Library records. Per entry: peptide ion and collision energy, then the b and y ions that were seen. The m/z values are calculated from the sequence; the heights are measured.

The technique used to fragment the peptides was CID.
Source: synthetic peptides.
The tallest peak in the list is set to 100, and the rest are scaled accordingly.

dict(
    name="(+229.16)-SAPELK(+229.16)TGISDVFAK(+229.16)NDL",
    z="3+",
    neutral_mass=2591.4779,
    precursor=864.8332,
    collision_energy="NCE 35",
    Mz=np.array([359.718, 468.771, 485.292, 542.842, 575.819, 593.366, 614.335, 619.335, 621.877, 675.877, 678.419, 704.388, 718.430, 721.935, 727.419, 754.912, 779.448, 789.467, 828.982, 902.516, 933.540, 936.535, 938.035, 990.083, 1035.604, 1054.604, 1084.677, 1103.130, 1116.664, 1150.631, 1173.685, 1185.724, 1237.663, 1242.746, 1350.747, 1355.830, 1407.768, 1442.862, 1508.816, 1557.889]),
    i=np.array([2, 1, 1, 10, 2, 17, 1, 1, 46, 2, 48, 2, 21, 45, 4, 3, 100, 33, 47, 29, 1, 37, 29, 2, 15, 1, 6, 2, 11, 11, 2, 4, 22, 4, 2, 4, 5, 1, 2, 1]),
    ion=["y4++", "y6++", "b3", "b6++", "y8++", "b7++", "b4", "y9++", "b8++", "y10++", "b9++", "y11++", "y4", "b10++", "b5", "y12++", "b11++", "y5", "b12++", "b13++", "y13++", "y6", "b14++", "y14++", "y7", "y15++", "b6", "y16++", "b15++", "y8", "b16++", "b7", "y9", "b8", "y10", "b9", "y11", "b10", "y12", "b11"]
)

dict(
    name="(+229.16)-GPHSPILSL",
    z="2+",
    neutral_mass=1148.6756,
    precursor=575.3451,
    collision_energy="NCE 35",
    Mz=np.array([219.134, 304.671, 332.218, 353.198, 409.740, 466.282, 509.798, 521.303, 542.355, 608.335, 629.387, 818.472, 931.556]),
    i=np.array([2, 5, 2, 4, 100, 50, 33, 16, 15, 31, 6, 12, 5]),
    ion=["y2", "b4++", "y3", "b5++", "b6++", "b7++", "b8++", "b3", "y5", "b4", "y6", "b6", "b7"]
)

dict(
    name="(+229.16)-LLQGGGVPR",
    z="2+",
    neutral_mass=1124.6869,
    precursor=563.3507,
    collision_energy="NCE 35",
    Mz=np.array([175.119, 272.172, 343.254, 371.240, 428.262, 456.338, 485.283, 542.305, 584.397, 641.418, 670.363, 698.440, 755.461, 783.447, 854.530, 951.582]),
    i=np.array([7, 16, 53, 2, 9, 38, 7, 47, 25, 6, 44, 8, 37, 83, 100, 6]),
    ion=["y1", "y2", "b1", "y3", "y4", "b2", "y5", "y6", "b3", "b4", "y7", "b5", "b6", "y8", "b7", "b8"]
)